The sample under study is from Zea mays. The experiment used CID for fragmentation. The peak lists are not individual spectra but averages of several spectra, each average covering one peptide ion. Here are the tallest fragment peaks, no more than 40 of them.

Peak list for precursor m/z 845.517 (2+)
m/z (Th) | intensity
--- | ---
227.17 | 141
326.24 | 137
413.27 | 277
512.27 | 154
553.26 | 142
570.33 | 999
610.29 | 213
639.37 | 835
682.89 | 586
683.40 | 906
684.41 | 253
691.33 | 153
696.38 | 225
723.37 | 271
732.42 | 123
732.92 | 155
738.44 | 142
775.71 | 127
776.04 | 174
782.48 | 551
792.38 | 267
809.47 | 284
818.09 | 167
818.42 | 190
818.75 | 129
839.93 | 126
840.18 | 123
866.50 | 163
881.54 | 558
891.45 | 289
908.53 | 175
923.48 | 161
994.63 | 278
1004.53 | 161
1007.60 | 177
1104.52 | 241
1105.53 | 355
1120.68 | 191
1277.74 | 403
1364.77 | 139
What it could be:
1) LLVSPGEIVVIPQGLR (0.99)
Modified residues: none
Molecular formula: C78H136N20O21
Calculated mass: 1689.0189 Da
Bonds covered: 8 of 15
Residues whose order the peaks leave open: P5-E7, P12-R16
Explained peaks:
570.33 → y5
782.48 → y7
881.54 → y8
994.63 → y9
1277.74 → y12
639.37 → y12^2
1364.77 → y13
682.89 → y13^2
732.42 → y14^2
227.17 → b2
326.24 → b3
413.27 → b4
696.38 → b7
809.47 → b8
908.53 → b9
1007.60 → b10
1120.68 → b11
683.40 → y13^2+i
732.92 → y14^2+i